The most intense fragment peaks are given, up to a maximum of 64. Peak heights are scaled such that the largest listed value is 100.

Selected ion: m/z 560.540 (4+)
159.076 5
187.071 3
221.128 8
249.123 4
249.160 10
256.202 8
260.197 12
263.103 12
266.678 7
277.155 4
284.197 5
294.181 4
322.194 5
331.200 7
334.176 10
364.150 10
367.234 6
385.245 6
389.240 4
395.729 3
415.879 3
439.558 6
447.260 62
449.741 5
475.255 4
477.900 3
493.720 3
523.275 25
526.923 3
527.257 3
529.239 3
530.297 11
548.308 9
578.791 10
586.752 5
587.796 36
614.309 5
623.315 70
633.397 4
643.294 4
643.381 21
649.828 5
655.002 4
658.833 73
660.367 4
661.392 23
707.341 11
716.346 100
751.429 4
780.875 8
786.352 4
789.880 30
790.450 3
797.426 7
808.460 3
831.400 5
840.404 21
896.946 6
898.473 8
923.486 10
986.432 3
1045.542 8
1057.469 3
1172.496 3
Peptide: LYK(+42.01)ITFDAAEFTHRDELK (likely, 75%); (+42.01)-LYKITFDAAEFTHRDELK (long shot, 15%)
Source protein: Mitochondrial morphogenesis protein SLD7 (SLD7, Q08457)
Protein positions: 211-228
Taxon: Saccharomyces cerevisiae
Neutral mass: 2238.131 Da
Annotation for the leading candidate:
y2+	260.197
y3+	389.240
y5+	660.367
y6+	797.426
y7+	898.473
y7++	449.741
y8+	1045.542
y8++	523.275
y9++	587.796
y10++	623.315
y10+++	415.879
y11++	658.833
y11+++	439.558
y12++	716.346
y12+++	477.900
y13++	789.880
y13+++	526.923
y14++	840.404
y15++	896.946
y16+++	655.002
b2+	277.155
b3+	447.260
b5+	661.392
b5++	331.200
b6+	808.460
b7+	923.486
y9-H2O++	578.791
y10-H2O++	614.309
y11-H2O++	649.828
y12-H2O++	707.341
y13-H2O++	780.875
y14-H2O++	831.400
b5-H2O+	643.381
b5-H2O++	322.194
b6-H2O+	790.450
b6-H2O++	395.729
a2+	249.160
a5+	633.397
int. DA-CO	159.076
int. DA	187.071
int. TF-CO	221.128
int. TF	249.123
int. K(+42.01)I-CO	256.202
int. FD	263.103
int. K(+42.01)I	284.197
int. YK(+42.01)	334.176
int. TFD	364.150
int. K(+42.01)IT-H2O	367.234
int. K(+42.01)IT	385.245
int. YK(+42.01)IT	548.308
y13+++ M+1	527.257

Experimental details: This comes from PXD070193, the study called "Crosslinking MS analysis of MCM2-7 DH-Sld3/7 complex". This sample is of Saccharomyces cerevisiae origin. Crosslinking mass spectrometry was used to check the 3D organisation of the phosphorylated MCM2-7 double hexamer bound to Sld3-Sld7, especially the flexible Sld3/7 regions, in support of cryo-EM models. A single BS3-crosslinked preparation was digested and fractionated by size exclusion chromatography, and each fraction was analysed by LC-MS/MS, with some fractions injected twice. Recorded for this sample: run type: fraction series; material: purified MCM2-7 double hexamer-Sld3/Sld7 protein complex; treatment: BS3 crosslinking; dose: 5 mM BS3; extract: tryptic peptides, size exclusion enriched crosslinked peptides; fraction: SEC fraction 8. For digestion, trypsin was used. Source instrument: Orbitrap Fusion Lumos.